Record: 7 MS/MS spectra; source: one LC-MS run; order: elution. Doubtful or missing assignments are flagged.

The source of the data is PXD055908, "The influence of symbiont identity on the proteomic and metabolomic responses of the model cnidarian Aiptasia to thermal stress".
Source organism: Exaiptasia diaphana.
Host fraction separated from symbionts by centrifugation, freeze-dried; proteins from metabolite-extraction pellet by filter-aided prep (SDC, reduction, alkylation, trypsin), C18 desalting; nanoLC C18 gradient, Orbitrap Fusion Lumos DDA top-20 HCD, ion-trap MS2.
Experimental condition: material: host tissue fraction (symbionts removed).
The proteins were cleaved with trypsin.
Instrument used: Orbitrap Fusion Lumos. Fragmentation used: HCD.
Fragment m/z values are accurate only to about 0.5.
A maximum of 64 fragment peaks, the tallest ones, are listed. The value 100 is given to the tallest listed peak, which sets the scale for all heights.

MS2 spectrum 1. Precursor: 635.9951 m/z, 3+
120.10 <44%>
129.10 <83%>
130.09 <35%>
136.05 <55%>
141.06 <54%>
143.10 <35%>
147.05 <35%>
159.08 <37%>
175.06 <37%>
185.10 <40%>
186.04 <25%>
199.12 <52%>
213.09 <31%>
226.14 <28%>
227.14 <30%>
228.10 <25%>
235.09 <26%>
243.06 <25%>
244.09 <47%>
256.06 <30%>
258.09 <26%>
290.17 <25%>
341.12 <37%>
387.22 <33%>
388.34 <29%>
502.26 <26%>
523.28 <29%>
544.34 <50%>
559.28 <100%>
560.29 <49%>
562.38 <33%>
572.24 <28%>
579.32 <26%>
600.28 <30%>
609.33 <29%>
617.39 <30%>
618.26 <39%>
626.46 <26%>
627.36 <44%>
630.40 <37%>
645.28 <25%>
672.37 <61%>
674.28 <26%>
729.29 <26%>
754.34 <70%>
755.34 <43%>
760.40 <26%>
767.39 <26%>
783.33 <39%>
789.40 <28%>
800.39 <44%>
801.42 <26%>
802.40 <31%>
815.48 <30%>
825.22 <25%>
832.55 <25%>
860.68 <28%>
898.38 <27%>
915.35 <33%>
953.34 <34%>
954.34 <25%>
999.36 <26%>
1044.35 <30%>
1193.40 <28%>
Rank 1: [Carbamidomethyl]-KGDNKIDYDQIGDVLR (leaning); alternatively KGD[Carbamidomethyl]NKIDYDQIGDVLR (doubtful)
Identified fragments for the first candidate:
120.10 <44%> [?]
129.10 <83%> [?]
130.09 <35%> [?]
136.05 <55%> [imm(Y)]
141.06 <54%> [?]
143.10 <35%> [?]
147.05 <35%> [?]
159.08 <37%> [?]
175.06 <37%> [y1]
185.10 <40%> [?]
186.04 <25%> [?]
199.12 <52%> [?]
213.09 <31%> [?]
226.14 <28%> [b2-NH3]
227.14 <30%> [?]
228.10 <25%> [?]
235.09 <26%> [?]
243.06 <25%> [b2]
244.09 <47%> [?]
256.06 <30%> [?]
258.09 <26%> [?]
290.17 <25%> [?]
341.12 <37%> [?]
387.22 <33%> [y3]
388.34 <29%> [?]
502.26 <26%> [y4]
523.28 <29%> [?]
544.34 <50%> [?]
559.28 <100%> [y5]
560.29 <49%> [y5 13C]
562.38 <33%> [?]
572.24 <28%> [a5 or b15-H2O+++]
579.32 <26%> [?]
600.28 <30%> [b5]
609.33 <29%> [?]
617.39 <30%> [?]
618.26 <39%> [b10++]
626.46 <26%> [?]
627.36 <44%> [?]
630.40 <37%> [?]
645.28 <25%> [?]
672.37 <61%> [y6]
674.28 <26%> [b11++]
729.29 <26%> [?]
754.34 <70%> [?]
755.34 <43%> [?]
760.40 <26%> [b13++]
767.39 <26%> [?]
783.33 <39%> [?]
789.40 <28%> [?]
800.39 <44%> [y7]
801.42 <26%> [y7 13C]
802.40 <31%> [?]
815.48 <30%> [?]
825.22 <25%> [?]
832.55 <25%> [y14++]
860.68 <28%> [?]
898.38 <27%> [y8-NH3]
915.35 <33%> [y8]
953.34 <34%> [?]
954.34 <25%> [?]
999.36 <26%> [?]
1044.35 <30%> [?]
1193.40 <28%> [y10]

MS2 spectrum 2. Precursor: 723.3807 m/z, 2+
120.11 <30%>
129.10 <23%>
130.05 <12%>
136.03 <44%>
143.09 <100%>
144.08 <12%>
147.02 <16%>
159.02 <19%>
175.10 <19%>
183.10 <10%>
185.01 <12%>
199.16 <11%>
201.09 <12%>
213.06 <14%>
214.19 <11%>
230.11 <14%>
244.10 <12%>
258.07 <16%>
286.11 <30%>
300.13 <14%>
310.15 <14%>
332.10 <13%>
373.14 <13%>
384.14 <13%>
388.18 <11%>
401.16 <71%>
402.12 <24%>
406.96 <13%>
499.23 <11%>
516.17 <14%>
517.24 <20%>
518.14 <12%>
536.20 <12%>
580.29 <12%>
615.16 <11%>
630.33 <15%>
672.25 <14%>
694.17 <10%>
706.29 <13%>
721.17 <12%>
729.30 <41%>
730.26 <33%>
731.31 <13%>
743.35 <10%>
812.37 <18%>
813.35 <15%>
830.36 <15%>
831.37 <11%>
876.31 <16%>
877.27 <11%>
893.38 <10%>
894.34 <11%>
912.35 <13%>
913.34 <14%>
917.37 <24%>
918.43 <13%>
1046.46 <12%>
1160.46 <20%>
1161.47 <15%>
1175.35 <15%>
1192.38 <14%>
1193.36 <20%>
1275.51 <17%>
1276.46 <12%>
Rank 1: [Carbamidomethyl]-IDDQSSLIEQLK (tentative); alternatively ID[Carbamidomethyl]DQSSLIEQLK (doubtful)
Identified fragments for the first candidate:
120.11 <30%> [?]
129.10 <23%> [y1-H2O]
130.05 <12%> [?]
136.03 <44%> [?]
143.09 <100%> [a1]
144.08 <12%> [?]
147.02 <16%> [y1]
159.02 <19%> [?]
175.10 <19%> [?]
183.10 <10%> [?]
185.01 <12%> [?]
199.16 <11%> [?]
201.09 <12%> [?]
213.06 <14%> [?]
214.19 <11%> [?]
230.11 <14%> [?]
244.10 <12%> [?]
258.07 <16%> [a2]
286.11 <30%> [b2]
300.13 <14%> [?]
310.15 <14%> [?]
332.10 <13%> [?]
373.14 <13%> [a3]
384.14 <13%> [?]
388.18 <11%> [y3]
401.16 <71%> [b3]
402.12 <24%> [b3 13C]
406.96 <13%> [?]
499.23 <11%> [y4-H2O]
516.17 <14%> [?]
517.24 <20%> [y4]
518.14 <12%> [?]
536.20 <12%> [?]
580.29 <12%> [?]
615.16 <11%> [?]
630.33 <15%> [y5]
672.25 <14%> [?]
694.17 <10%> [?]
706.29 <13%> [?]
721.17 <12%> [?]
729.30 <41%> [?]
730.26 <33%> [?]
731.31 <13%> [?]
743.35 <10%> [y6]
812.37 <18%> [y7-H2O]
813.35 <15%> [?]
830.36 <15%> [y7]
831.37 <11%> [?]
876.31 <16%> [?]
877.27 <11%> [?]
893.38 <10%> [?]
894.34 <11%> [?]
912.35 <13%> [b8-NH3]
913.34 <14%> [?]
917.37 <24%> [y8]
918.43 <13%> [y8 13C]
1046.46 <12%> [?]
1160.46 <20%> [y10]
1161.47 <15%> [y10 13C]
1175.35 <15%> [?]
1192.38 <14%> [?]
1193.36 <20%> [?]
1275.51 <17%> [y11]
1276.46 <12%> [y11 13C]

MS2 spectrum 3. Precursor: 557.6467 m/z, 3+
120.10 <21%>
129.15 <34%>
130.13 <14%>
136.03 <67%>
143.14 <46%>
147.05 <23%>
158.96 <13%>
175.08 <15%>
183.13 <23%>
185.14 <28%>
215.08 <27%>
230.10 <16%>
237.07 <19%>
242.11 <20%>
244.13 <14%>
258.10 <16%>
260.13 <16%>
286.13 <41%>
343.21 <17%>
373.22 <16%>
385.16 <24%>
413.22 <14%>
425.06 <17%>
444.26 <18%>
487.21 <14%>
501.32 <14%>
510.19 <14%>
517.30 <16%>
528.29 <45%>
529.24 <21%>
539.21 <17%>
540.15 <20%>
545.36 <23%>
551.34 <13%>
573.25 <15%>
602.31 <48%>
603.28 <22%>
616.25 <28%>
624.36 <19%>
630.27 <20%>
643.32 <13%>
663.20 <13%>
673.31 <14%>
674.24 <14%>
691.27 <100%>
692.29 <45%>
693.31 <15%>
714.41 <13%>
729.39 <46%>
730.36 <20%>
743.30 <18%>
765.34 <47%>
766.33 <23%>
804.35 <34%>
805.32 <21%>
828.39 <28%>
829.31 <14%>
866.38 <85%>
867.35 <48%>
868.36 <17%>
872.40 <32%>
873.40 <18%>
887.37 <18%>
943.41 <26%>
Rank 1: KGNIDYITYTQILK with an M+1 precursor (confident)
Calculated monoisotopic mass: 1668.9087 Da; Cleavages seen: 11 of 13
Identified fragments:
120.10 <21%> [?]
129.15 <34%> [?]
130.13 <14%> [?]
136.03 <67%> [imm(Y)]
143.14 <46%> [?]
147.05 <23%> [y1]
158.96 <13%> [?]
175.08 <15%> [?]
183.13 <23%> [?]
185.14 <28%> [?]
215.08 <27%> [?]
230.10 <16%> [?]
237.07 <19%> [?]
242.11 <20%> [y2-H2O]
244.13 <14%> [?]
258.10 <16%> [?]
260.13 <16%> [y2]
286.13 <41%> [?]
343.21 <17%> [?]
373.22 <16%> [y3]
385.16 <24%> [a4]
413.22 <14%> [b4]
425.06 <17%> [?]
444.26 <18%> [b8-H2O++]
487.21 <14%> [?]
501.32 <14%> [y4]
510.19 <14%> [b5-H2O]
517.30 <16%> [?]
528.29 <45%> [b5]
529.24 <21%> [b5 13C]
539.21 <17%> [?]
540.15 <20%> [?]
545.36 <23%> [?]
551.34 <13%> [prec-H2O+++]
573.25 <15%> [?]
602.31 <48%> [y5]
603.28 <22%> [y5 13C]
616.25 <28%> [?]
624.36 <19%> [?]
630.27 <20%> [?]
643.32 <13%> [?]
663.20 <13%> [?]
673.31 <14%> [b6-H2O]
674.24 <14%> [b6-NH3]
691.27 <100%> [b6]
692.29 <45%> [b6 13C]
693.31 <15%> [?]
714.41 <13%> [?]
729.39 <46%> [?]
730.36 <20%> [?]
743.30 <18%> [y12++]
765.34 <47%> [y6]
766.33 <23%> [y6 13C]
804.35 <34%> [b7]
805.32 <21%> [b7 13C]
828.39 <28%> [?]
829.31 <14%> [?]
866.38 <85%> [y7]
867.35 <48%> [y7 13C]
868.36 <17%> [?]
872.40 <32%> [?]
873.40 <18%> [?]
887.37 <18%> [b8-H2O]
943.41 <26%> [?]

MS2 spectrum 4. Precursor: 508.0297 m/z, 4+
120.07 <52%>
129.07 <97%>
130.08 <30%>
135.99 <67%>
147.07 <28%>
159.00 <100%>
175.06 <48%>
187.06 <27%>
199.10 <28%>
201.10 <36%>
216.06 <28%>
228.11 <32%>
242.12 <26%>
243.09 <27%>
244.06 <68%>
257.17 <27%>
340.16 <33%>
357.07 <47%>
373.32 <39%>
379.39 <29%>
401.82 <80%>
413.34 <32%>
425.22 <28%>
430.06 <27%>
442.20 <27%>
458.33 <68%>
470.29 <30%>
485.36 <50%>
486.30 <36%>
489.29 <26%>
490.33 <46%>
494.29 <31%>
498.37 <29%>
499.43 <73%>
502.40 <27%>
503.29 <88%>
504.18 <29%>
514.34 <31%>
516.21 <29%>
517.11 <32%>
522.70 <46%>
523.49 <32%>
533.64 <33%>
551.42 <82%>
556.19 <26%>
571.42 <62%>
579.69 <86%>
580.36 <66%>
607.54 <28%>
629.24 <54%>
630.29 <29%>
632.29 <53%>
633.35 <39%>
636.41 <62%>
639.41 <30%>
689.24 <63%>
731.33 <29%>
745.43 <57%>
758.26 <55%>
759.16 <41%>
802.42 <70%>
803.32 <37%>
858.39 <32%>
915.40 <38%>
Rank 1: LKGTNDELNELLE[Carbamidomethyl]SLKR (tentative); alternatively LKGTNDELNE[Carbamidomethyl]LLESLKR (doubtful); alternatively LKGTNDE[Carbamidomethyl]LNELLESLKR (doubtful)
Identified fragments for the first candidate:
120.07 <52%> [?]
129.07 <97%> [?]
130.08 <30%> [?]
135.99 <67%> [?]
147.07 <28%> [?]
159.00 <100%> [?]
175.06 <48%> [y1]
187.06 <27%> [?]
199.10 <28%> [?]
201.10 <36%> [?]
216.06 <28%> [?]
228.11 <32%> [?]
242.12 <26%> [b2]
243.09 <27%> [?]
244.06 <68%> [?]
257.17 <27%> [?]
340.16 <33%> [?]
357.07 <47%> [?]
373.32 <39%> [?]
379.39 <29%> [?]
401.82 <80%> [?]
413.34 <32%> [?]
425.22 <28%> [?]
430.06 <27%> [?]
442.20 <27%> [?]
458.33 <68%> [?]
470.29 <30%> [?]
485.36 <50%> [?]
486.30 <36%> [?]
489.29 <26%> [?]
490.33 <46%> [?]
494.29 <31%> [?]
498.37 <29%> [?]
499.43 <73%> [?]
502.40 <27%> [?]
503.29 <88%> [y4]
504.18 <29%> [y4 13C]
514.34 <31%> [b5]
516.21 <29%> [?]
517.11 <32%> [?]
522.70 <46%> [y8++]
523.49 <32%> [?]
533.64 <33%> [?]
551.42 <82%> [?]
556.19 <26%> [?]
571.42 <62%> [?]
579.69 <86%> [y9++]
580.36 <66%> [?]
607.54 <28%> [?]
629.24 <54%> [b6]
630.29 <29%> [b6 13C]
632.29 <53%> [?]
633.35 <39%> [?]
636.41 <62%> [y10++]
639.41 <30%> [?]
689.24 <63%> [y5]
731.33 <29%> [?]
745.43 <57%> [?]
758.26 <55%> [b7 or y12++]
759.16 <41%> [?]
802.42 <70%> [y6]
803.32 <37%> [y6 13C]
858.39 <32%> [?]
915.40 <38%> [y7]

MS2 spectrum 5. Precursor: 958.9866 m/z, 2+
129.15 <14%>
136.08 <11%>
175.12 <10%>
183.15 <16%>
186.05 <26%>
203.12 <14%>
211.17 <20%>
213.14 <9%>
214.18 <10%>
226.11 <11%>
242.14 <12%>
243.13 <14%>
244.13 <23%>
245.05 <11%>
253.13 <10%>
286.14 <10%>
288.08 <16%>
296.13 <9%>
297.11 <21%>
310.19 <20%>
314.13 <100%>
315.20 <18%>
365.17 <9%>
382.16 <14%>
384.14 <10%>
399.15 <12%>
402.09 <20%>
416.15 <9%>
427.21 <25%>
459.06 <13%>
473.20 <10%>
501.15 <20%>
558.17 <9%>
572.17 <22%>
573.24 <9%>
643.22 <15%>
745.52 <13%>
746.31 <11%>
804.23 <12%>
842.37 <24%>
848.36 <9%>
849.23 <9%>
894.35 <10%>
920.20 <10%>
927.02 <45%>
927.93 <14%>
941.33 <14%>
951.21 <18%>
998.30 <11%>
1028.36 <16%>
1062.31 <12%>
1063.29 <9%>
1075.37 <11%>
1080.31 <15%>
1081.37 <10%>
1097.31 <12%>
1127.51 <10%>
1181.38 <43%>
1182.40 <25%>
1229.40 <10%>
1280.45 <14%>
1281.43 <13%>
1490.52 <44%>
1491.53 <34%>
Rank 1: ANQLPLVTEFSDE[Carbamidomethyl]TAPK (doubtful); alternatively ANQLPLVTEFSD[Carbamidomethyl]ETAPK (doubtful); alternatively ANQLPLVTE[Carbamidomethyl]FSDETAPK (doubtful)
Identified fragments for the first candidate:
129.15 <14%> [y1-H2O]
136.08 <11%> [?]
175.12 <10%> [?]
183.15 <16%> [?]
186.05 <26%> [b2]
203.12 <14%> [?]
211.17 <20%> [?]
213.14 <9%> [?]
214.18 <10%> [?]
226.11 <11%> [y2-H2O]
242.14 <12%> [?]
243.13 <14%> [?]
244.13 <23%> [y2]
245.05 <11%> [?]
253.13 <10%> [?]
286.14 <10%> [a3]
288.08 <16%> [?]
296.13 <9%> [b3-H2O]
297.11 <21%> [b3-NH3 or y3-H2O]
310.19 <20%> [?]
314.13 <100%> [b3]
315.20 <18%> [?]
365.17 <9%> [?]
382.16 <14%> [?]
384.14 <10%> [?]
399.15 <12%> [a4 or y4-NH3]
402.09 <20%> [?]
416.15 <9%> [y4]
427.21 <25%> [b4]
459.06 <13%> [?]
473.20 <10%> [?]
501.15 <20%> [?]
558.17 <9%> [?]
572.17 <22%> [?]
573.24 <9%> [?]
643.22 <15%> [?]
745.52 <13%> [?]
746.31 <11%> [?]
804.23 <12%> [y7]
842.37 <24%> [?]
848.36 <9%> [?]
849.23 <9%> [?]
894.35 <10%> [?]
920.20 <10%> [?]
927.02 <45%> [?]
927.93 <14%> [?]
941.33 <14%> [?]
951.21 <18%> [y8]
998.30 <11%> [?]
1028.36 <16%> [?]
1062.31 <12%> [y9-H2O]
1063.29 <9%> [y9-H2O 13C]
1075.37 <11%> [?]
1080.31 <15%> [y9]
1081.37 <10%> [y9 13C]
1097.31 <12%> [?]
1127.51 <10%> [?]
1181.38 <43%> [y10]
1182.40 <25%> [y10 13C]
1229.40 <10%> [?]
1280.45 <14%> [y11]
1281.43 <13%> [y11 13C]
1490.52 <44%> [y13]
1491.53 <34%> [y13 13C]

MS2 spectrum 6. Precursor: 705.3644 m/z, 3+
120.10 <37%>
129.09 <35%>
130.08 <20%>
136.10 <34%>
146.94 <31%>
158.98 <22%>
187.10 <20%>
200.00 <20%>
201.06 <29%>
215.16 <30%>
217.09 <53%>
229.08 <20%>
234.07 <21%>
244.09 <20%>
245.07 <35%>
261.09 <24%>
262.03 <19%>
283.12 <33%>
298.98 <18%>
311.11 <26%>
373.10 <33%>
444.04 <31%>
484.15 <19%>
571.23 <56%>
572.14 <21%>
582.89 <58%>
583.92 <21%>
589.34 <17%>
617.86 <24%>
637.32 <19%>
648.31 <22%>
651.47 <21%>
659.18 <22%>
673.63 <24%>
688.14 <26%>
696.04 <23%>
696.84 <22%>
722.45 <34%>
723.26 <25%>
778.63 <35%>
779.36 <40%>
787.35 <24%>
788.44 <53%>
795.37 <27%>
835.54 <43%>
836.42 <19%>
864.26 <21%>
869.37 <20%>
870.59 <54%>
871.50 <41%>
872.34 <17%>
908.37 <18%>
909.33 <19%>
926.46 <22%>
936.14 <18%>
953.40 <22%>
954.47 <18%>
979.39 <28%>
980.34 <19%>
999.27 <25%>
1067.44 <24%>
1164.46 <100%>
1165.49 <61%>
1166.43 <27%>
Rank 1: DEQALLAAHPPFSFQNLSK with an M+1 precursor (confident)
Calculated monoisotopic mass: 2112.0640 Da; Cleavages seen: 12 of 18
Identified fragments:
120.10 <37%> [imm(F)]
129.09 <35%> [y1-H2O]
130.08 <20%> [?]
136.10 <34%> [?]
146.94 <31%> [y1]
158.98 <22%> [?]
187.10 <20%> [?]
200.00 <20%> [?]
201.06 <29%> [?]
215.16 <30%> [?]
217.09 <53%> [a2]
229.08 <20%> [?]
234.07 <21%> [y2]
244.09 <20%> [?]
245.07 <35%> [b2]
261.09 <24%> [?]
262.03 <19%> [?]
283.12 <33%> [?]
298.98 <18%> [?]
311.11 <26%> [?]
373.10 <33%> [b3]
444.04 <31%> [b4]
484.15 <19%> [?]
571.23 <56%> [?]
572.14 <21%> [?]
582.89 <58%> [y10++]
583.92 <21%> [?]
589.34 <17%> [y5]
617.86 <24%> [?]
637.32 <19%> [?]
648.31 <22%> [?]
651.47 <21%> [y11++]
659.18 <22%> [?]
673.63 <24%> [?]
688.14 <26%> [?]
696.04 <23%> [?]
696.84 <22%> [?]
722.45 <34%> [y13++]
723.26 <25%> [?]
778.63 <35%> [?]
779.36 <40%> [y14++]
787.35 <24%> [?]
788.44 <53%> [?]
795.37 <27%> [b8-NH3]
835.54 <43%> [y15++]
836.42 <19%> [?]
864.26 <21%> [?]
869.37 <20%> [?]
870.59 <54%> [y16++]
871.50 <41%> [?]
872.34 <17%> [?]
908.37 <18%> [?]
909.33 <19%> [?]
926.46 <22%> [?]
936.14 <18%> [?]
953.40 <22%> [y8-NH3]
954.47 <18%> [?]
979.39 <28%> [?]
980.34 <19%> [?]
999.27 <25%> [y18++]
1067.44 <24%> [y9]
1164.46 <100%> [y10]
1165.49 <61%> [y10 13C]
1166.43 <27%> [?]

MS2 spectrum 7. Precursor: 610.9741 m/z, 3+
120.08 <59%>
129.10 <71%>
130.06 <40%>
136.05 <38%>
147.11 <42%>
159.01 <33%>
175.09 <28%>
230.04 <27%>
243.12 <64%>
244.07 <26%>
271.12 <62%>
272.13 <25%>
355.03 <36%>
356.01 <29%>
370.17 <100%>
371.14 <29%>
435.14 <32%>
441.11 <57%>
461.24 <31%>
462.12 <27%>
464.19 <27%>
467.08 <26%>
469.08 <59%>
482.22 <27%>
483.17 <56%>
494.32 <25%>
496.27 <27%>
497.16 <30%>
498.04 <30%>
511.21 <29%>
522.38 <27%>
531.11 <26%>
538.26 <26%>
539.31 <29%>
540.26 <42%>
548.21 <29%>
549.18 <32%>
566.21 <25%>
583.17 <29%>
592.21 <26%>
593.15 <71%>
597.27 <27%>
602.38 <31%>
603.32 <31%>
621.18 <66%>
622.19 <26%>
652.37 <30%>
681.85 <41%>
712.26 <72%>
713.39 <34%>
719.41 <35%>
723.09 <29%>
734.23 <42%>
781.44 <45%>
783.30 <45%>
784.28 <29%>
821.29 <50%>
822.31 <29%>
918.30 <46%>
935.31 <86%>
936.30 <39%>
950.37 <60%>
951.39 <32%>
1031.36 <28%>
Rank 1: [Carbamidomethyl]-VNVLNDALNSIC[Carbamidomethyl]NAEK (leaning)
Identified fragments:
120.08 <59%> [?]
129.10 <71%> [a1 or y1-H2O]
130.06 <40%> [?]
136.05 <38%> [?]
147.11 <42%> [y1]
159.01 <33%> [?]
175.09 <28%> [?]
230.04 <27%> [?]
243.12 <64%> [a2]
244.07 <26%> [?]
271.12 <62%> [b2]
272.13 <25%> [?]
355.03 <36%> [?]
356.01 <29%> [?]
370.17 <100%> [b3]
371.14 <29%> [b3 13C]
435.14 <32%> [?]
441.11 <57%> [?]
461.24 <31%> [y4]
462.12 <27%> [?]
464.19 <27%> [?]
467.08 <26%> [?]
469.08 <59%> [?]
482.22 <27%> [?]
483.17 <56%> [b4]
494.32 <25%> [?]
496.27 <27%> [?]
497.16 <30%> [?]
498.04 <30%> [?]
511.21 <29%> [?]
522.38 <27%> [?]
531.11 <26%> [?]
538.26 <26%> [?]
539.31 <29%> [?]
540.26 <42%> [b10-H2O++]
548.21 <29%> [?]
549.18 <32%> [b10++]
566.21 <25%> [?]
583.17 <29%> [?]
592.21 <26%> [?]
593.15 <71%> [?]
597.27 <27%> [b5]
602.38 <31%> [?]
603.32 <31%> [?]
621.18 <66%> [y5]
622.19 <26%> [y5 13C]
652.37 <30%> [?]
681.85 <41%> [?]
712.26 <72%> [b6]
713.39 <34%> [b6 13C]
719.41 <35%> [?]
723.09 <29%> [?]
734.23 <42%> [y6]
781.44 <45%> [?]
783.30 <45%> [b7]
784.28 <29%> [b7 13C]
821.29 <50%> [y7]
822.31 <29%> [y7 13C]
918.30 <46%> [?]
935.31 <86%> [y8]
936.30 <39%> [y8 13C]
950.37 <60%> [?]
951.39 <32%> [?]
1031.36 <28%> [y9-NH3]